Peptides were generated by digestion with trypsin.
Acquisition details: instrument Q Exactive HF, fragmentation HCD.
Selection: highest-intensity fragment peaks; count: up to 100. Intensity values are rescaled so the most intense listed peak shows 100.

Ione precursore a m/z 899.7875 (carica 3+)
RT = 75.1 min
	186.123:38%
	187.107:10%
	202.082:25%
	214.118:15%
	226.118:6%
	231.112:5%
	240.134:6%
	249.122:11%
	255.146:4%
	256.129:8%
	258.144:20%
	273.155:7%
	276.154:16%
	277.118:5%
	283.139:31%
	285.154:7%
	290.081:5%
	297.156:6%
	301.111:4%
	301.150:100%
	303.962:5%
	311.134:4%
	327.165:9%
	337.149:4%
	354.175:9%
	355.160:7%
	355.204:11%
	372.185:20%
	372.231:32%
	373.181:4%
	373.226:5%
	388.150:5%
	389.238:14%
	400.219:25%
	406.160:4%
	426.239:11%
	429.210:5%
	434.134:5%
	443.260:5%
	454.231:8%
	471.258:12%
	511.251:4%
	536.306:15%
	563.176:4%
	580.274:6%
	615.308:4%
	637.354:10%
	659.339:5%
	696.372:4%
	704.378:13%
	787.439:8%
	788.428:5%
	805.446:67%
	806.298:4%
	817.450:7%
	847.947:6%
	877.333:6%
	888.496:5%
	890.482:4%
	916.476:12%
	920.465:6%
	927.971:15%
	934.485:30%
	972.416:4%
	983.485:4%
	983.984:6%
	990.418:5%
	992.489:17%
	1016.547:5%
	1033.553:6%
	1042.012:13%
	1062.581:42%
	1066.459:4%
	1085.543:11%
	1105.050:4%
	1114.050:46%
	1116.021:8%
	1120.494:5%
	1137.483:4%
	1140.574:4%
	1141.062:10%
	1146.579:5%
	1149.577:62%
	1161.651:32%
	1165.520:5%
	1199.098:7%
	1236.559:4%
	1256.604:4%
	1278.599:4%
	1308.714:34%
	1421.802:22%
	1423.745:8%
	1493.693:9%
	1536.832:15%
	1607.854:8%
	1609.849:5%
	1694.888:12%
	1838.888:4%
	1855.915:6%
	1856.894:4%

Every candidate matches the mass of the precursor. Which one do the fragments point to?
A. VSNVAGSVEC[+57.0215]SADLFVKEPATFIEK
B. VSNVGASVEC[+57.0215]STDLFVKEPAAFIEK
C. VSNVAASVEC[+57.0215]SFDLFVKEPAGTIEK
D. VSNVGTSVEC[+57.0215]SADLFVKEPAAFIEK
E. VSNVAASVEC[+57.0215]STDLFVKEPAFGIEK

A = VSNVAGSVEC[+57.0215]SADLFVKEPATFIEK. A count of matched b and y ions gives 26 for A, 16 for B, 10 for C, 9 for D and 9 for E.

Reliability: 99%
Peak annotations: {"internal-NV-CO": 186.123, "b2": 187.107, "internal-SN": 202.082, "internal-NV": 214.118, "internal-TF-H2O": 231.112, "internal-TF": 249.122, "y2-H2O": 258.144, "a3": 273.155, "y2": 276.154, "b3-H2O": 283.139, "internal-NVA": 285.154, "internal-EC[+57.0215]": 290.081, "b3": 301.150, "internal-SNVA": 372.185, "y3": 389.238, "b4": 400.219, "internal-C[+57.0215]SAD": 434.134, "a5": 443.260, "b5-NH3": 454.231, "b5": 471.258, "b6-NH3": 511.251, "y4": 536.306, "b7": 615.308, "y5": 637.354, "internal-PATFIE": 659.339, "b8-H2O": 696.372, "y7-H2O": 787.439, "y7": 805.446, "y15^2": 847.947, "y8-H2O": 916.476, "y16^2": 927.971, "y8": 934.485, "y17-H2O^2": 983.485, "y17-NH3^2": 983.984, "y17^2": 992.489, "y18^2": 1042.012, "y9": 1062.581, "y19^2": 1085.543, "y20-H2O^2": 1105.050, "y20^2": 1114.050, "y21-H2O^2": 1140.574, "y21-NH3^2": 1141.062, "y21^2": 1149.577, "y10": 1161.651, "y22^2": 1199.098, "y11": 1308.714, "y12": 1421.802, "y13": 1536.832, "y14": 1607.854, "y15": 1694.888}
Further peaks fit a co-eluting peptide: EFEMSNLQSKIEDEQALGMQLQK (3+, m/z 899.43): b2 277.118, b3 406.160, y6 704.378, y8 888.496, y9 1016.547